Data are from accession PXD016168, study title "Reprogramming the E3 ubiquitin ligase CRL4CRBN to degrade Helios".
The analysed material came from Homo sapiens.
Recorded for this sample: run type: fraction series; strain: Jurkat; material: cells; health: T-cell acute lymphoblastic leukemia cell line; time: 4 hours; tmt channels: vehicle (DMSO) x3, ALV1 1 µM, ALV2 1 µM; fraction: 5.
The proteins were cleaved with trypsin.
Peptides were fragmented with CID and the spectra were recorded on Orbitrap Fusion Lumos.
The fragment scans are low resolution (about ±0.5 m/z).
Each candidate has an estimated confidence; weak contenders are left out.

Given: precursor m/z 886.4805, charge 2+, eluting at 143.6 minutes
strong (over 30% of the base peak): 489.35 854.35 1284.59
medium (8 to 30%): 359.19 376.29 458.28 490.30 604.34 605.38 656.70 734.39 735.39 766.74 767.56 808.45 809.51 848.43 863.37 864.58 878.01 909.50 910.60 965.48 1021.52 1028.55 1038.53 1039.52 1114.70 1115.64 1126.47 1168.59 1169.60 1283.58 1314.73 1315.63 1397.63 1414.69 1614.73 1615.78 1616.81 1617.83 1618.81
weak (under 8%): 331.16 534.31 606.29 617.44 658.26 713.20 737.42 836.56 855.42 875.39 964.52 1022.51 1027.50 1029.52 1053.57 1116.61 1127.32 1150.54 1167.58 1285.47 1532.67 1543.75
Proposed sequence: [TMT6plex]-EVFEETGFDIK[TMT6plex]
Estimated probability: 99%
PTMs: a TMT 6/10/11-plex tag on the N-terminus and a TMT 6/10/11-plex tag on K11
Elemental formula: C76[13C]8H128N14[15N]2O25
Calculated mass: 1770.9446 Da
Precursor error: +1.1 ppm
Intensity explained: 34%
Cleavages seen: 10 of 10
Annotation:
331.16	a1
359.19	b1
376.29	y1
458.28	b2
489.35	y2
490.30	y2 13C
604.34	y3
605.38	b3
606.29	b3 13C
734.39	b4
808.45	y5
809.51	y5 13C
863.37	b5
909.50	y6
964.52	b6
1021.52	b7
1022.51	b7 13C
1038.53	y7
1167.58	y8
1168.59	b8
1169.60	b8 13C
1283.58	b9
1314.73	y9